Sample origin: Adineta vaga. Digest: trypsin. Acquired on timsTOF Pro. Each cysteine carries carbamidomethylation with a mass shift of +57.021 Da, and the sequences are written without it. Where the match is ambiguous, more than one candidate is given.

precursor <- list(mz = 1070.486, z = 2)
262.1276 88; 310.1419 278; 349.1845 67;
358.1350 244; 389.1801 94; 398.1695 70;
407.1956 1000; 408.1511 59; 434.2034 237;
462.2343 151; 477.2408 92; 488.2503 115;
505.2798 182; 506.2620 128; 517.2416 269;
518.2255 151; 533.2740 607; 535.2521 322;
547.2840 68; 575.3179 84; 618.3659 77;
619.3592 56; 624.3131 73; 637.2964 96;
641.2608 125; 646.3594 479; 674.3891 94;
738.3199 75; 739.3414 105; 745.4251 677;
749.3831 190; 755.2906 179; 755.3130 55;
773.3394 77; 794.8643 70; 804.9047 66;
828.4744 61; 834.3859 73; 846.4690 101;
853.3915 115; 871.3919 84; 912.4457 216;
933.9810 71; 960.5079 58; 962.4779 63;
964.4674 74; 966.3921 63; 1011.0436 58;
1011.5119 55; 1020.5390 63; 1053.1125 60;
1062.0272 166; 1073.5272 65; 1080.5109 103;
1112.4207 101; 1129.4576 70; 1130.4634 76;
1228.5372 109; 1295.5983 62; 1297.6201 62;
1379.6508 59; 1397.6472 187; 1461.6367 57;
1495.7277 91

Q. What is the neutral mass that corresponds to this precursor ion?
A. 2138.957 Da, where the mass equals 2 times (m/z − 1.00728).

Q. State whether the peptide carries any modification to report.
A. No reportable modification.

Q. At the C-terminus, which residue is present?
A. Glutamine, written Q.

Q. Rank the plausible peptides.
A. NDQPGENPNYVYTIQPYQ
Conf.: 0.99

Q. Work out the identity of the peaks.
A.
y2: 310.1419
y3: 407.1956
y4: 535.2521
y6: 749.3831
y7: 912.4457
y8: 1011.5119
b3: 358.1350
b6: 641.2608
b7: 755.2906
b9: 966.3921
b10: 1129.4576
b11: 1228.5372
y3-H2O: 389.1801
y4-H2O: 517.2416
y4-NH3: 518.2255
b10-NH3: 1112.4207
internal DQPG: 398.1695
internal YTIQ: 506.2620
internal PNYVY: 637.2964
b10 13C: 1130.4634